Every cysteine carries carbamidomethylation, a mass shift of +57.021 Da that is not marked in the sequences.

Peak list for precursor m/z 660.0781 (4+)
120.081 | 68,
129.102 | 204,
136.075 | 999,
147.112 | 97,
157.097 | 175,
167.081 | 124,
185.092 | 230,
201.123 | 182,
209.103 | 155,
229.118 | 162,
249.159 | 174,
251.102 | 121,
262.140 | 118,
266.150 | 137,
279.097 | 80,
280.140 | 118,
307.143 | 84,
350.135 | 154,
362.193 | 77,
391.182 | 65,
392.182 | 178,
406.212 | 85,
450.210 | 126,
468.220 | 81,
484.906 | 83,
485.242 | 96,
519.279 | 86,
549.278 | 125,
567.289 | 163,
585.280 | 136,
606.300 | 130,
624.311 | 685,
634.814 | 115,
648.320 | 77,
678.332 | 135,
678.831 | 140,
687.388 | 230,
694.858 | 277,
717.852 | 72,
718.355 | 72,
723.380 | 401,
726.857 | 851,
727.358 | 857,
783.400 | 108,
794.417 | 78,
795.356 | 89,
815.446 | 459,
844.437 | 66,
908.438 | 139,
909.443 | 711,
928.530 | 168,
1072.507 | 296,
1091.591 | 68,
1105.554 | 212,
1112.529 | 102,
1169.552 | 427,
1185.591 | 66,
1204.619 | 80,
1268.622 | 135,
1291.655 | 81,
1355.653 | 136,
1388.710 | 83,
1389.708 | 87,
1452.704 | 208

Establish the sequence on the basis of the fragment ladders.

The precursor is at m/z 660.0781, its charge is 4+, and its neutral mass is 2636.283 Da.

We read the y series from the C-terminus, starting from water plus a proton (19.018):
y1 147.112: +128.094 = K
y2 262.140: +115.028 = D
y3 391.182: +129.042 = E
y4 519.279: +128.097 = K
y5 648.320: +129.041 = E
y6 795.356: +147.036 = M(+15.99)
y7 908.438: +113.082 = L/I
y9 1112.529: +204.091 = a gap, perhaps F + G
y10 1169.552: +57.023 = G
y11 1268.622: +99.070 = V
y12 1355.653: +87.031 = S
y13 1452.704: +97.051 = P
Spacing between the final y ion and MH+: 1184.59 = a gap of unknown composition

From the N-terminus, the b series, with one proton (1.007) as its origin:
b2 209.103: +208.096 = a gap, perhaps A + H
b3 280.140: +71.037 = A
b5 468.220: +188.080 = a gap, perhaps G + M, or S + T
b6 567.289: +99.069 = V
b7 624.311: +57.022 = G
b8 723.380: +99.069 = V
b9 794.417: +71.037 = A
b10 909.443: +115.026 = D
b11 1072.507: +163.064 = Y
b12 1185.591: +113.084 = L/I

Partial sequence: [208.096 Da]A[188.080 Da]VGVADYLPSVG[204.091 Da]LM[+15.9949]EKEDK. Any L could be I.

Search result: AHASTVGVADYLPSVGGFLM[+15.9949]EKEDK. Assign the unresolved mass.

Gap 208.096 -> AH (208.096)
Gap 188.080 -> ST (188.080)
Gap 204.091 -> GF (204.090)
Its calculated mass is 2636.279 Da, and the precursor gives 2636.283.

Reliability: high, 99%
Interpreted peaks:
ion	m/z
imm(F)	120.081
y1-H2O+	129.102
imm(Y)	136.075
y1+	147.112
internal-VG	157.097
internal-PS-H2O	167.081
internal-PS	185.092
internal-TV	201.123
b2+	209.103
internal-DY-CO	251.102
y2+	262.140
internal-DY	279.097
b3+	280.140
internal-ADY	350.135
b8++	362.193
y3+	391.182
internal-DYL	392.182
b5-H2O+	450.210
b5+	468.220
y13+++	484.906
y13+++ isotope	485.242
y4+	519.279
b6-H2O+	549.278
b6+	567.289
y10++	585.280
b7-H2O+	606.300
b7+	624.311
y11++	634.814
y5+	648.320
y12++	678.332
y12++ isotope	678.831
y13-CH4SO++	694.858
y13-H2O++	717.852
y13-H2O++ isotope	718.355
b8+	723.380
y13++	726.857
y13++ isotope	727.358
y14++	783.400
b9+	794.417
y6+	795.356
y7-CH4SO+	844.437
y7+	908.438
b10+	909.443
b11+	1072.507
y10-CH4SO+	1105.554
y9+	1112.529
y10+	1169.552
b12+	1185.591
y11-CH4SO+	1204.619
y11+	1268.622
y12-CH4SO+	1291.655
y12+	1355.653
y13-CH4SO+	1388.710
y13-CH4SO+ isotope	1389.708
y13+	1452.704